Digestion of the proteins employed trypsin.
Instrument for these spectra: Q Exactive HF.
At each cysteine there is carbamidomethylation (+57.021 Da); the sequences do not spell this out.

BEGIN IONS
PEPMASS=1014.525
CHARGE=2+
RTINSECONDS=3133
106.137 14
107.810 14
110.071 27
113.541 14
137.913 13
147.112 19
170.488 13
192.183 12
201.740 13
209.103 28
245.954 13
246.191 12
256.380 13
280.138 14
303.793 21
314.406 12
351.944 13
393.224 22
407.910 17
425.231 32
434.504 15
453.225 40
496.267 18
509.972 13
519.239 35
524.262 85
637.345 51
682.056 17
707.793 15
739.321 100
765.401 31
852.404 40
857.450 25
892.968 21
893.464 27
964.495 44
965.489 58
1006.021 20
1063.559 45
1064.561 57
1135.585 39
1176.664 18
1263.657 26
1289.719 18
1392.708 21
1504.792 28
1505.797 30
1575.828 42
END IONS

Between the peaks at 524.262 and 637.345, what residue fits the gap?
The step is 113.083; leucine or isoleucine (L/I) has residue mass 113.084 and matches it.

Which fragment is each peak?
mz,ion
110.071,immonium H
147.112,y1+
209.103,internal-AH
280.138,internal-AHA
393.224,internal-AHAI
425.231,a4+
453.225,b4+
496.267,a5+
519.239,y4+
524.262,b5+
637.345,b6+
739.321,y6+
765.401,b7+
852.404,y7+
893.464,b8+
964.495,b9+
965.489,y8+
1006.021,precursor-NH3++
1063.559,b10+
1064.561,y9+
1135.585,y10+
1176.664,b11+
1263.657,y11+
1289.719,b12+
1504.792,y13+
1505.797,y13+ isotope
1575.828,y14+

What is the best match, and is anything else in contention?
{"IMAHAIQQAVLLGYNEEK": "fairly high, 90%"}

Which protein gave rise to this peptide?
Uncharacterized protein LOC116290938 (LOC116290938, A0A6P8HMQ5, Actinia tenebrosa), residues 71 to 88.

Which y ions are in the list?
y1, y4, y6, y7, y8, y9, y10, y11, y13 and y14.